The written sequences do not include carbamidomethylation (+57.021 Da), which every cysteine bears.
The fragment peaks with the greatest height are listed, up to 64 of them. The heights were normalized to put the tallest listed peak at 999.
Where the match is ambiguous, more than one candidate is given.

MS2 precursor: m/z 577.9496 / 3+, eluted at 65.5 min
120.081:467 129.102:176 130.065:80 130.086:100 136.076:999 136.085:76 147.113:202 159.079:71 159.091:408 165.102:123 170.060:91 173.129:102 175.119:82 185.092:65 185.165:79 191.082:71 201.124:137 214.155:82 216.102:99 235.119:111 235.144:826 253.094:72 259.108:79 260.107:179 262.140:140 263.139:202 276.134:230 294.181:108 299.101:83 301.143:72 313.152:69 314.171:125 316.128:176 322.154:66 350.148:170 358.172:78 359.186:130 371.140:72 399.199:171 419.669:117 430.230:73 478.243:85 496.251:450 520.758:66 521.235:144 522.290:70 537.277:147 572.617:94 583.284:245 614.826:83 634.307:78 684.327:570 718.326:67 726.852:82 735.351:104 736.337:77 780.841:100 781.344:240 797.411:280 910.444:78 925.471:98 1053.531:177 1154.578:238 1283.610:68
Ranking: {"VYWETGAQITSPHDK": "99%"}
Calculated monoisotopic mass: 1730.8264 Da | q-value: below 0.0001 | Source protein: Glucose 1,6-bisphosphate synthase (Pgm2l1, Q8CAA7) | Location: 186-200 | Organism: Mus musculus | Measured neutral mass: 1730.827 Da
Fragment ions:
129.102 → y1-H2O
130.086 → y1-NH3
136.076 → imm(Y)
147.113 → y1
159.091 → imm(W)
185.092 → internal SP
235.119 → internal PH
235.144 → a2
253.094 → internal HD
262.140 → y2
263.139 → b2
316.128 → internal WE
322.154 → internal YW-CO
350.148 → internal YW
358.172 → internal TGAQ
399.199 → y3
430.230 → internal QITS
478.243 → y4-H2O
496.251 → y4
583.284 → y5
684.327 → y6
718.326 → b6-H2O
726.852 → b13-H2O^2+
735.351 → y13^2+
736.337 → b6
797.411 → y7
925.471 → y8
1053.531 → y10
1154.578 → y11
1283.610 → y12

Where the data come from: The sample under study is from Mus musculus. Sample conditions: material: retina; genotype: wild type; health: healthy; time: postnatal day 38; setting: dark rearing to postnatal day 28, then cyclic light rearing for 9 days; sex: female. Digestion of the proteins employed trypsin. The mass spectrometer used was Q Exactive, with HCD as the fragmentation method.